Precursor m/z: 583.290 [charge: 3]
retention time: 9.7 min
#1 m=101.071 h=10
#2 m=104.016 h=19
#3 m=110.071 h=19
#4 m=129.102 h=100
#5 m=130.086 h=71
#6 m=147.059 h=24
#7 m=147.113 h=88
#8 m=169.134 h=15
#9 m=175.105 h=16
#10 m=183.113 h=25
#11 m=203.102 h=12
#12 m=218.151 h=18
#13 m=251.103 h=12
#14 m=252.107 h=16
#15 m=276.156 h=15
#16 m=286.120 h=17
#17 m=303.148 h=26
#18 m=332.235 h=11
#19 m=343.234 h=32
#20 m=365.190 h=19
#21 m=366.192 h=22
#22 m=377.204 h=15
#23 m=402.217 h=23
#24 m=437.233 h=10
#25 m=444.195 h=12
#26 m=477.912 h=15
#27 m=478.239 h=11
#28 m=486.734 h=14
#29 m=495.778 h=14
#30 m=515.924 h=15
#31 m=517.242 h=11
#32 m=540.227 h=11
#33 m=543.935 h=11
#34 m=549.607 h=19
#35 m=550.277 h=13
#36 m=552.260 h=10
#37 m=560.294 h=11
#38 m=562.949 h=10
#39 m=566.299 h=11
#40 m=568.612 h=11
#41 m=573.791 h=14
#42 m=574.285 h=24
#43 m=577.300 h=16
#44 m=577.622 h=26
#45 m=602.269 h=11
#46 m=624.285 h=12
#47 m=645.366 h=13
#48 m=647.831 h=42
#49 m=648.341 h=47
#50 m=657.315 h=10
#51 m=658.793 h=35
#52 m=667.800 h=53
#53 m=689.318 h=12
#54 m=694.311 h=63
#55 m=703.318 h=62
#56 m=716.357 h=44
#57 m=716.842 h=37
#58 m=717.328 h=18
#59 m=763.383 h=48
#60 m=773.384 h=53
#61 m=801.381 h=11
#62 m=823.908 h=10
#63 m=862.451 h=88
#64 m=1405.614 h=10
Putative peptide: TTNHYRAQMSGSAPVK - almost certain
Calculated mass: 1746.8472 Da; Bonds covered: 12 of 15; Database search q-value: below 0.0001; Organism: Akkermansia muciniphila
Fragment assignments: imm(Q) 101.071, imm(H) 110.071, y1-18 129.102, y1-17 130.086, y1 147.113, a2 175.105, b2 203.102, internal NH 252.107, y3 343.234, y13^3+ 477.912, b8^2+ 486.734, y14^3+ 515.924, y15^3+ 549.607, b9^2+ 552.260, y11^2+ 566.299, precursor-17^3+ 577.622, b11^2+ 624.285, y7 645.366, y12^2+ 647.831, b12-18^2+ 658.793, b12^2+ 667.800, b13-18^2+ 694.311, b13^2+ 703.318, y13^2+ 716.357, b6 773.384, b15^2+ 801.381, y15^2+ 823.908, b13 1405.614

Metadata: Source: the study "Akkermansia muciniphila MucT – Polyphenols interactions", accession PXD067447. Source species: Akkermansia muciniphila ATCC BAA-835. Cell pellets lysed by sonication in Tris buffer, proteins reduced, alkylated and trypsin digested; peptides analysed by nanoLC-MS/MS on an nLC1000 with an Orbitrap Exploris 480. Recorded for this sample: strain: MucT (ATCC BAA-835); material: cells; medium: basal medium; treatment: vehicle control; time: 21 h. Protein digestion was performed with trypsin. MS instrument: Orbitrap Exploris 480 | fragmentation: HCD.